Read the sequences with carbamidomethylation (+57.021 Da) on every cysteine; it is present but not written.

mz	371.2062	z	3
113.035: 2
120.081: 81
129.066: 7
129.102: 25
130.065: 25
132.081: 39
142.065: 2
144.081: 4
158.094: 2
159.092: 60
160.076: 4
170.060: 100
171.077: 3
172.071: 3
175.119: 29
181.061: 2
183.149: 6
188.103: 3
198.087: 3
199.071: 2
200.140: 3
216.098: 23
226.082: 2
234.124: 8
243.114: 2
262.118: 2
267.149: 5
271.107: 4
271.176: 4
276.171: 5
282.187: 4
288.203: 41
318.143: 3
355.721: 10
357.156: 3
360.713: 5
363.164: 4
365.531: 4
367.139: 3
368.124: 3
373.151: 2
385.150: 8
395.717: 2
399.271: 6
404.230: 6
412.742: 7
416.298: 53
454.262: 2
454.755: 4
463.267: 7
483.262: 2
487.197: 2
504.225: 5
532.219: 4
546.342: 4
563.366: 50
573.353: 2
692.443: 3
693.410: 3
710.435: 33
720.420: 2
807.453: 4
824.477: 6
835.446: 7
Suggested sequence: WTNFFKLR
Conf.: 0.99
PTMs: none; Formula: C55H78N14O11; Explained intensity: 63%; Precursor neutral mass: 1110.597 Da
Assignments: [(120.081, "Imm-F"), (158.094, "y1-NH3"), (159.092, "Imm-W"), (175.119, "y1"), (188.103, "int TN-CO"), (198.087, "int TN-H2O"), (200.140, "y3-NH3 2+"), (216.098, "int TN"), (234.124, "int NF-CO"), (262.118, "int NF"), (271.176, "y2-NH3"), (276.171, "int FK"), (282.187, "y4 2+"), (288.203, "y2"), (355.721, "y5 2+"), (363.164, "int TNF"), (365.531, "prec-NH3 3+"), (385.150, "b3-NH3"), (399.271, "y3-NH3"), (404.230, "y6-NH3 2+"), (412.742, "y6 2+"), (416.298, "y3"), (454.262, "y7-H2O 2+"), (454.755, "y7-NH3 2+"), (463.267, "y7 2+"), (532.219, "b4-NH3"), (546.342, "y4-NH3"), (563.366, "y4"), (693.410, "y5-NH3"), (710.435, "y5"), (807.453, "y6-NH3"), (824.477, "y6")]

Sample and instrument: Fragmentation technique: HCD. Sample: chemically synthesised peptides.